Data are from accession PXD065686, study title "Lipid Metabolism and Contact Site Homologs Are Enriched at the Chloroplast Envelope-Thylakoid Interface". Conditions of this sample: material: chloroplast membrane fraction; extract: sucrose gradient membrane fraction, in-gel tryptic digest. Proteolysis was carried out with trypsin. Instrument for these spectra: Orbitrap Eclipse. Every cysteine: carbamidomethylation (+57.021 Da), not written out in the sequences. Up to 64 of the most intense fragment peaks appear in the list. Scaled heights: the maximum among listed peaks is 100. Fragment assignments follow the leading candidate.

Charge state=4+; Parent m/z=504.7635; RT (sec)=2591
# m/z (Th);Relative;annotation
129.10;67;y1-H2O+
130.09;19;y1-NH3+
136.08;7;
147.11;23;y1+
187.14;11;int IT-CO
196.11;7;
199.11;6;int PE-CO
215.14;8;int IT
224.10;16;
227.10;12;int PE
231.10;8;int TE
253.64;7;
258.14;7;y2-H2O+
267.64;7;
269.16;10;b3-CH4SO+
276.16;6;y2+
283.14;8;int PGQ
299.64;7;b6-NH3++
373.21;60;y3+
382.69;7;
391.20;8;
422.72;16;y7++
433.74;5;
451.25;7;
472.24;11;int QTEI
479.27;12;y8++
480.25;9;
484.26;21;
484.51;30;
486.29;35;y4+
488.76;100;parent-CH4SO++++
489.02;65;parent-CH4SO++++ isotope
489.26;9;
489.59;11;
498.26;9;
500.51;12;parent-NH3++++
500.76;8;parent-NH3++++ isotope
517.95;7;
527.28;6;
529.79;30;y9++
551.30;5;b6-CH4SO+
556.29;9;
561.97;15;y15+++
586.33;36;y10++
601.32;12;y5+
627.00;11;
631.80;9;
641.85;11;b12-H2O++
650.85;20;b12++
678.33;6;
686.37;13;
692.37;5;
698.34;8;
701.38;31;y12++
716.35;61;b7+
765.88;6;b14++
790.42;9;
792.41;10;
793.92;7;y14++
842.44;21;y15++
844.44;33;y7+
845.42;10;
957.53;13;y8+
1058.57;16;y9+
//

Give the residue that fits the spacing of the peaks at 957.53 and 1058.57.
The step is 101.04; threonine (T) has residue mass 101.05 and matches it.

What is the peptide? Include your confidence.
M(+15.99)GKPGQTEITLKDDLPEK (almost certain)

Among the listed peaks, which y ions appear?
y1, y2, y3, y4, y5, y7, y8, y9, y10, y12, y14 and y15.

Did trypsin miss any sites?
1, located after K12.